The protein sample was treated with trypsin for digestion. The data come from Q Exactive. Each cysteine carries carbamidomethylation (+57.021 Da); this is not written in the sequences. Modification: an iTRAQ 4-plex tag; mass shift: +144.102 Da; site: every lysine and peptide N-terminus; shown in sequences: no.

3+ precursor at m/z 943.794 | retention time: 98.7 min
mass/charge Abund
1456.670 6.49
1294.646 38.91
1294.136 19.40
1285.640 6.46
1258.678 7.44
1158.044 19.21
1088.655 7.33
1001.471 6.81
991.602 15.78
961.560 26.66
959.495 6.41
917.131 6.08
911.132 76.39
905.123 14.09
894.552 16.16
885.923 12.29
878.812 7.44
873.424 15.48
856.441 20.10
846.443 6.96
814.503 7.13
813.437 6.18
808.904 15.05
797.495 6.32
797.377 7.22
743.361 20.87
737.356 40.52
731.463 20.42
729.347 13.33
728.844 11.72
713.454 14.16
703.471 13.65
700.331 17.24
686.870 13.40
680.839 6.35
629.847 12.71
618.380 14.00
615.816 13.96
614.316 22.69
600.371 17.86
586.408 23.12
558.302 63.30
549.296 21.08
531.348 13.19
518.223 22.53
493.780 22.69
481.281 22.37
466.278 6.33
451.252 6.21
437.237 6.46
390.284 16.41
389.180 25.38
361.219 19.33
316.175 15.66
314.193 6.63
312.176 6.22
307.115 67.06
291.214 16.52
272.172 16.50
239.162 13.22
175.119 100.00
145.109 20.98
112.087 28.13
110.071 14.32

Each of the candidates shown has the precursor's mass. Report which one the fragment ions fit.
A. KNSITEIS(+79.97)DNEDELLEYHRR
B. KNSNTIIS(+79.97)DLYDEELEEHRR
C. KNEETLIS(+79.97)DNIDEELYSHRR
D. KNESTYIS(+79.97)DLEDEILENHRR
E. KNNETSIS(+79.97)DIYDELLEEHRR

Option A. The matched b and y ions number 12 for A, 3 for B, 2 for C, 2 for D and 2 for E.

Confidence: 99%
Interpreted peaks: 110.07 = H immonium; 112.09 = R-NH3 immonium; 145.11 = tag ion; 175.12 = y1; 314.19 = y2-NH3; 316.18 = y4(2+); 437.24 = y6(2+); 451.25 = y3-NH3; 481.28 = b6(2+); 493.78 = y7(2+); 531.35 = b2; 549.30 = y8-H2O(2+); 558.30 = y8(2+); 600.37 = b3-H2O; 614.32 = y4-NH3; 615.82 = y9(2+); 618.38 = b3; 629.85 = b9-H3PO4(2+); 686.87 = b10-H3PO4(2+); 703.47 = a4; 713.45 = b4-H2O; 728.84 = y11-NH3(2+); 729.35 = y11-NH3(2+) M+1; 731.46 = b4; 737.36 = y11(2+); 743.36 = y5-NH3; 808.90 = b12-H3PO4(2+); 814.50 = b5-H2O; 856.44 = y6-NH3; 873.42 = b13-H3PO4(2+); 885.92 = y14-H3PO4(2+); 911.13 = p-H3PO4(3+); 961.56 = b6; 1158.04 = y19-H3PO4(2+); 1258.68 = b9-H3PO4; 1456.67 = y11-NH3